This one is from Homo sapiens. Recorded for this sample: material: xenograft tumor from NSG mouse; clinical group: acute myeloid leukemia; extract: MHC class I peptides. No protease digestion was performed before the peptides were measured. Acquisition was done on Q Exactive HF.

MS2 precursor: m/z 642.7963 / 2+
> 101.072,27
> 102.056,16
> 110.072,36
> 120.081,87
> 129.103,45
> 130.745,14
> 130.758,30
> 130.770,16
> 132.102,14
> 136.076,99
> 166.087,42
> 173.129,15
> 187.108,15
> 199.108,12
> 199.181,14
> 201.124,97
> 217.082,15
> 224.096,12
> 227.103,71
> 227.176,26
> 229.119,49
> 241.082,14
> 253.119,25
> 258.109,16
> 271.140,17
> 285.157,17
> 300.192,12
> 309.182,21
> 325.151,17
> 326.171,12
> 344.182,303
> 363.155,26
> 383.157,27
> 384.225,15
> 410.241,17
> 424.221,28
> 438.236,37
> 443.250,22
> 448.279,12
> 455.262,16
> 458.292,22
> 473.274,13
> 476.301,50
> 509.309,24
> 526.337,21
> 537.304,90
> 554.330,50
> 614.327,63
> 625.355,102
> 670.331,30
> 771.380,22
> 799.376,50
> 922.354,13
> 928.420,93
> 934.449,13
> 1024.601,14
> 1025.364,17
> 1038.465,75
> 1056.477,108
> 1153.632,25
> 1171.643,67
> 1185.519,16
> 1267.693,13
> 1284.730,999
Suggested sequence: VEQEENRFSF
Conf.: 99%
Other candidates: none
Modifications: none | Elemental formula: C56H81N15O20 | Theoretical neutral mass: 1283.5782 Da | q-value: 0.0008 | Protein: Anaphase-promoting complex subunit 1 (ANAPC1, Q9H1A4) | Residues: 908-917 | Residues the ladder does not order: N6-F8
Ions assigned:
101.072,imm Q
102.056,imm E
120.081,imm F
166.087,y1
201.124,a2
229.119,b2
253.119,y2
670.331,y5
799.376,y6
928.420,y7
1038.465,y8-H2O
1056.477,y8
1185.519,y9